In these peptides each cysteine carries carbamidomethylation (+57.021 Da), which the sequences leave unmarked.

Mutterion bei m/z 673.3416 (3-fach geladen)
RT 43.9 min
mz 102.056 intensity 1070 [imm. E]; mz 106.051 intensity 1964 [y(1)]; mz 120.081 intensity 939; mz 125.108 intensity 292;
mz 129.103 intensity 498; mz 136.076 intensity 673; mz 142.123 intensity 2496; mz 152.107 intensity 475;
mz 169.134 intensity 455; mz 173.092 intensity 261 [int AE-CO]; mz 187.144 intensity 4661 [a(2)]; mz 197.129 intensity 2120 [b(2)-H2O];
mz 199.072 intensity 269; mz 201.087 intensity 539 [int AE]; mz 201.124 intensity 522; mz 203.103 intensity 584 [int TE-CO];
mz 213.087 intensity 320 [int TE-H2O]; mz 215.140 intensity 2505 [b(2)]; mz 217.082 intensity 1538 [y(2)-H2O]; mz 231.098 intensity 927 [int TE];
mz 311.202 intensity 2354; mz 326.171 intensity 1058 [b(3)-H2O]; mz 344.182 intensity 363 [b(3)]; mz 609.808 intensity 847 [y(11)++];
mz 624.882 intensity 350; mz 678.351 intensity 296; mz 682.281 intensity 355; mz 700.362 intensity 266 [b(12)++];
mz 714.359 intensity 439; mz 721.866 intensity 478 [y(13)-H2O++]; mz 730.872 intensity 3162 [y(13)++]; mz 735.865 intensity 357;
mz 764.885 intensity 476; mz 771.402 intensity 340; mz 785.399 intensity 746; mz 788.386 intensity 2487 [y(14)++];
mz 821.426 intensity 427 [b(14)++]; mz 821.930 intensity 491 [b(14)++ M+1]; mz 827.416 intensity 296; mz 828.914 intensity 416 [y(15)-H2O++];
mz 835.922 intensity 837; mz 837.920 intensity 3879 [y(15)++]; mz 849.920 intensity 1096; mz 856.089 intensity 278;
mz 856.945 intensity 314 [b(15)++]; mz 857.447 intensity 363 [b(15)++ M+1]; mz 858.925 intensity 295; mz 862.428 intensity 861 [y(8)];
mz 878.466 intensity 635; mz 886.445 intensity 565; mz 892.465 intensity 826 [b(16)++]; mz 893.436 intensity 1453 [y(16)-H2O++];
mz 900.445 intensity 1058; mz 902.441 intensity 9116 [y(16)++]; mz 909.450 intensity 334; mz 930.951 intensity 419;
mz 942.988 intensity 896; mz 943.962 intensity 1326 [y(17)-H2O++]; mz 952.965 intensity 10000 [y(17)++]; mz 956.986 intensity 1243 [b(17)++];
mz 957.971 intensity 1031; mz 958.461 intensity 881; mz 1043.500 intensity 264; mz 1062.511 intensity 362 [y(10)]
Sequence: ITEVDLERAESRLEAAES
Posterior probability: 99%
Alternatives: none in contention
Error: +3.3 ppm | Matched intensity: 73% | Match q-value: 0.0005 | Observed mass: 2017.003 Da | Specificity: one end was not made by the enzyme | Residues the ladder does not order: L6-E7, A9-E10, S11-R12, L13-E14

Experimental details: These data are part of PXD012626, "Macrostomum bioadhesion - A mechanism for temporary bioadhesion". Source organism: Macrostomum lignano. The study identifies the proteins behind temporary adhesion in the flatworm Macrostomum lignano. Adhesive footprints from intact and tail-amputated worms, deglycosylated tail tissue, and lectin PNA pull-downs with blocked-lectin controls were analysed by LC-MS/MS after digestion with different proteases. Conditions of this sample: strain: DV1; material: tail tissue; extract: deglycosylated. enzyme=Lys-N. Precursors were fragmented using HCD; instrument: Q Exactive.